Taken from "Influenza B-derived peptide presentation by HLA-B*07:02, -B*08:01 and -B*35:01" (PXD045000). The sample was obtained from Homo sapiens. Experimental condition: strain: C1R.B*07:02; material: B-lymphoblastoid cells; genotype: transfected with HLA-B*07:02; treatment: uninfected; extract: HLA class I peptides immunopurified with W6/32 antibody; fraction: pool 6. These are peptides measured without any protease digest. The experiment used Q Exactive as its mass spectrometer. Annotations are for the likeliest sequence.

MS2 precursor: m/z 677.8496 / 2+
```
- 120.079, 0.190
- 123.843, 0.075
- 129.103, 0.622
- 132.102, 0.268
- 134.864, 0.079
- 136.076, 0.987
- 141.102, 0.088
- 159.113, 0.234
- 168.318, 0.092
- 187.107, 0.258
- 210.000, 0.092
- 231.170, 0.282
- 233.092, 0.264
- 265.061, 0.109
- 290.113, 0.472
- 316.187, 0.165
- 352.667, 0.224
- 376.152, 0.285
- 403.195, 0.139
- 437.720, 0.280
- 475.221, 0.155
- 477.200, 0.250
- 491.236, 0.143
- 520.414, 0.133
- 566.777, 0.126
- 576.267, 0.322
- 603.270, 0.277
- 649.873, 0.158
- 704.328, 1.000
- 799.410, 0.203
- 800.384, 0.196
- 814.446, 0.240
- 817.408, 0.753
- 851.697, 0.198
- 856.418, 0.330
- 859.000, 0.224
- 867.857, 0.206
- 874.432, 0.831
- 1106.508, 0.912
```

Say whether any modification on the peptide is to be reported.
No, there is none to report.

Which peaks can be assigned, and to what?
y1 at 132.102, y2 at 231.170, b4 at 477.200, b5 at 576.267, b6 at 704.328, b7 at 817.408, b8 at 874.432, b7-H2O at 799.410, b7-NH3 at 800.384, b8-H2O at 856.418, b10-H2O at 1106.508, int(SV-CO) at 159.113, int(SV) at 187.107, int(PYD) at 376.152, int(PYDV) at 475.221, imm(Y) at 136.076

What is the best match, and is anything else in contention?
1. TPYDVQLGYSVL | 0.99

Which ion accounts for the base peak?
The ion b6 gives the peak at m/z 704.328; it corresponds to the first 6 residues (TPYDVQ), charge 1+.